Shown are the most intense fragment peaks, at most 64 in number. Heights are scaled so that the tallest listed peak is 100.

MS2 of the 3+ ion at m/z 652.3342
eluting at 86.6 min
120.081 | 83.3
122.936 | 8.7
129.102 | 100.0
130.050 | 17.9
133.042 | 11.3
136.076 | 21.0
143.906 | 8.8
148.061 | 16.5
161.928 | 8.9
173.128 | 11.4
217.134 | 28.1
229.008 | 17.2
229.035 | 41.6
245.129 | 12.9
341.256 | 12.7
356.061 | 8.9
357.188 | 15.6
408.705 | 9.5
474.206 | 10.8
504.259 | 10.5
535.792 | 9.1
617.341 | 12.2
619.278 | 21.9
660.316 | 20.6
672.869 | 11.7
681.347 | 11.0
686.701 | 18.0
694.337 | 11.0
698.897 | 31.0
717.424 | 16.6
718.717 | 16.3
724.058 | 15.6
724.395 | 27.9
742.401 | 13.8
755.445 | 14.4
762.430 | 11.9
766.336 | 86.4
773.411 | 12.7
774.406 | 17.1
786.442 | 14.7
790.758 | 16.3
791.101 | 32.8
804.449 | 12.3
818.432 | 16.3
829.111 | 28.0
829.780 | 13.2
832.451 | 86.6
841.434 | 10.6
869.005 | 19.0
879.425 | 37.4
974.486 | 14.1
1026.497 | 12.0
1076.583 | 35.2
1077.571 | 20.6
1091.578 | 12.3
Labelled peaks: {"y1 +E": 148.061, "y7": 766.336, "y8 +L": 879.425, "y9 +F": 1026.497, "b3 +KVL": 341.256, "b7": 717.424, "b8 +D": 832.451, "b10 +PF": 1076.583, "b15^2": 773.411, "y1-18": 130.050, "int(GGKN)": 357.188, "immonium F": 120.081}
Candidate peptides: {"KVLGTAFDPFLGGKNFDE": 0.90}
PTMs: none | Elemental formula: C91H135N21O27 | Calculated mass: 1953.9836 Da | Precursor error: -1.5 ppm | Share of listed intensity explained: 36% | Bond coverage: 8 of 17 | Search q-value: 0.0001 | Protein's organism: Homo sapiens | Order not shown by the fragments: K1-L3, G4-F7, G12-N15, F16-D17

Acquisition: Species of origin: Homo sapiens. Cleavage enzyme: Lys-N. Precursors were fragmented using HCD; instrument: Orbitrap Eclipse.